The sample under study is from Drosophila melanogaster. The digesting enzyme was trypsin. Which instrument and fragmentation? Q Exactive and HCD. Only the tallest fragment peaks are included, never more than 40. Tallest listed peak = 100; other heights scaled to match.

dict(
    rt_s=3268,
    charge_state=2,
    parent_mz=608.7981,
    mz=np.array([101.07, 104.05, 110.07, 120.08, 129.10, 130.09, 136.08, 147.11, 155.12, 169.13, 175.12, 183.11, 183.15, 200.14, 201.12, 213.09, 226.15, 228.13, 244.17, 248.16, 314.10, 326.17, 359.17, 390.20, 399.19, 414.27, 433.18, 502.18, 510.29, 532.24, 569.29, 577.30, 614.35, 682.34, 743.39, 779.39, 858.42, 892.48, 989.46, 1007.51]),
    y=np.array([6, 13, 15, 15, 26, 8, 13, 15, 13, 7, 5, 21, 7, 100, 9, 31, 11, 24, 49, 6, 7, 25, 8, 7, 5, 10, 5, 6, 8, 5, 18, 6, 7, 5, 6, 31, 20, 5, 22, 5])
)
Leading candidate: NLMDEAEGLPK
P(correct): 0.99
Also possible: -
Modifications: none | Theoretical neutral mass: 1215.5805 Da | Bond coverage: 7 of 10 | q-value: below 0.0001
Fragment annotation: {"a2": 200.14, "y2": 244.17, "y1-H2O": 129.10, "b2": 228.13, "y9": 989.46, "y8": 858.42, "y1": 147.11, "imm M": 104.05, "y2-H2O": 226.15, "y4": 414.27, "b3": 359.17, "y1-NH3": 130.09, "y6": 614.35, "y7": 743.39}